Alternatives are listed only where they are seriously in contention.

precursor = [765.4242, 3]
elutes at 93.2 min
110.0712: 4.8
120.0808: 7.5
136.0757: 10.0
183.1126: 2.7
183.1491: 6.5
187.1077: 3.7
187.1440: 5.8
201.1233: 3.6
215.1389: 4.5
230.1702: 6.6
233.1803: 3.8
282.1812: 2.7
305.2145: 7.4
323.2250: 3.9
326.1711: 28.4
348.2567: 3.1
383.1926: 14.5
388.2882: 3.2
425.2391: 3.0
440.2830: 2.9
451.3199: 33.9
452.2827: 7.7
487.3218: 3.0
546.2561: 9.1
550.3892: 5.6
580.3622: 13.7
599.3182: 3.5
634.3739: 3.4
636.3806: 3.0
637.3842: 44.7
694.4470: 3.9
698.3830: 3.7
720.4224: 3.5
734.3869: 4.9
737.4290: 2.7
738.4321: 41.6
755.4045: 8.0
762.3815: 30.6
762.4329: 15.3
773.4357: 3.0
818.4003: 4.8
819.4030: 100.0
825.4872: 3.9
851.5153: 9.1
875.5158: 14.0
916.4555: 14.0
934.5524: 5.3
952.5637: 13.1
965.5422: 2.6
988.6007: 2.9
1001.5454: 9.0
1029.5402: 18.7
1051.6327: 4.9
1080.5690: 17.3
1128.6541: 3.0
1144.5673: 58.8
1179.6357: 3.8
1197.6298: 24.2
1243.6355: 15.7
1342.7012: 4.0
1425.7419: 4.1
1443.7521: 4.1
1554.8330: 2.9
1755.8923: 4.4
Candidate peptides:
  [TMTpro]-FM[Oxidation]YGPLDVVTLTGEK[TMTpro] (99%)
Mods: a TMTpro tag on the N-terminus, oxidation on M2 and a TMTpro tag on K15
Elemental formula: C93[13C]14H170N18[15N]4O30S
Precursor error: -0.8 ppm
Share of listed intensity explained: 79%
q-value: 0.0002
Protein: Membrane-associated phosphatidylinositol transfer protein 1 (Pitpnm1, Q5U2N3)
Taxon: Rattus norvegicus
Annotated peaks: {"imm. F": 120.08, "imm. Y": 136.08, "internal VT-H2O": 183.11, "internal TL-CO": 187.14, "internal VT": 201.12, "internal TL": 215.14, "intact tag": 305.21, "internal PLD": 326.17, "internal GPLD": 383.19, "internal PLDV": 425.24, "y1": 451.32, "b1": 452.28, "y2": 580.36, "b2": 599.32, "y3": 637.38, "b3-CH4SO": 698.38, "y4-H2O": 720.42, "a3": 734.39, "y4": 738.43, "b4-CH4SO": 755.40, "b3": 762.38, "b4": 819.40, "y5": 851.52, "b5": 916.46, "y6-H2O": 934.55, "y6": 952.56, "b6-CH4SO": 965.54, "a6": 1001.55, "b6": 1029.54, "y7": 1051.63, "b7-CH4SO": 1080.57, "b7": 1144.57, "b8-CH4SO": 1179.64, "b8": 1243.64, "b9": 1342.70, "b10-H2O": 1425.74, "b10": 1443.75}

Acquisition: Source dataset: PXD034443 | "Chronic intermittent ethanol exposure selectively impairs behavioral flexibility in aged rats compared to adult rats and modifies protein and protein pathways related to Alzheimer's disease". This one is from Rattus norvegicus. Conditions of this sample: material: hippocampus; time: aged (70 weeks old at start); tmt mix: ethanol gavage and water gavage rats; fraction: 11. Proteins were digested with trypsin. Spectra from Q Exactive HF.